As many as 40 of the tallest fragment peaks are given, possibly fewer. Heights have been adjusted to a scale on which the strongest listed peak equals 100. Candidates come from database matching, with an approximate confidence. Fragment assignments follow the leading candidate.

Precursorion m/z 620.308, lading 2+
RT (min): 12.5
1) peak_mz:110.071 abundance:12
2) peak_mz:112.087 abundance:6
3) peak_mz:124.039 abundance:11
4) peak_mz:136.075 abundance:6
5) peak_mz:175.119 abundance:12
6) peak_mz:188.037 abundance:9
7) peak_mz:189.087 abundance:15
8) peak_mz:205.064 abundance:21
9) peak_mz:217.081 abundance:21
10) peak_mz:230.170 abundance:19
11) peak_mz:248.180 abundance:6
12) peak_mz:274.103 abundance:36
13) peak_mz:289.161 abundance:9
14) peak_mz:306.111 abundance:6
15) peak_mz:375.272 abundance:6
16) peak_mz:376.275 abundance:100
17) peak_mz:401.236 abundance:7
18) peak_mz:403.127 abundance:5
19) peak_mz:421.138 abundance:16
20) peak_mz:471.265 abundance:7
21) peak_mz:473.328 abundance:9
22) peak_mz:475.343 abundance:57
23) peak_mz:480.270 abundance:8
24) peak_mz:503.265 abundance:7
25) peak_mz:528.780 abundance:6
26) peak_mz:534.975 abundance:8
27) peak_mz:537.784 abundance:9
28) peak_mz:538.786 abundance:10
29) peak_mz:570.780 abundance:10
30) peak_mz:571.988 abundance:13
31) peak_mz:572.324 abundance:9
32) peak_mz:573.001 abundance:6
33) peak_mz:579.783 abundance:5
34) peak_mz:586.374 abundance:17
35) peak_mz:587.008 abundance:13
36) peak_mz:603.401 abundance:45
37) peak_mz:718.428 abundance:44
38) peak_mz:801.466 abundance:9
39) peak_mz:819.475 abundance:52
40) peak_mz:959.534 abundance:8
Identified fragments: {"376.275": "y(1)", "475.343": "y(2)", "603.401": "y(3)", "718.428": "y(4)", "819.475": "y(5)", "217.081": "b(2)", "274.103": "b(3)", "421.138": "b(4)", "586.374": "y(3)-NH3", "801.466": "y(5)-H2O", "401.236": "y(5)-H2O 2+", "959.534": "y(7)-CH4SO", "503.265": "y(7)-H2O 2+", "403.127": "b(4)-H2O", "189.087": "a(2)", "205.064": "internal-GM[Oxidation]", "306.111": "internal-GM[Oxidation]T", "230.170": "intact tag"}
Proposed peptides:
1. SEGM[Oxidation]TDQVK[TMT6plex] (0.99)
Modifications: oxidation on M4 and a TMT 6/10/11-plex tag on K9 | Bond coverage: 7 of 8 | Species: Danio rerio | Order taken from the database: S1-E2

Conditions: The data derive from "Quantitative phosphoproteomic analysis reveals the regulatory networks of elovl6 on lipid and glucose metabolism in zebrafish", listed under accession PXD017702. The biological source of the sample is Danio rerio. The study asks how loss of the fatty acid elongase elovl6 rewires lipid and glucose metabolism in zebrafish liver. Livers of wild-type and elovl6 knockout fish (three fish pooled per sample, three samples per genotype) were analysed by transcriptomics, TMT proteomics and TMT phosphoproteomics. These runs are high-pH fractions of one TMT-labelled, phosphopeptide-enriched pool holding both genotypes. The sample: material: liver; extract: IMAC phosphopeptide enrichment; tmt mix: wild type and elovl6 knockout livers. The digesting enzyme was trypsin. Fragmentation was carried out by HCD, with Q Exactive Plus as the instrument.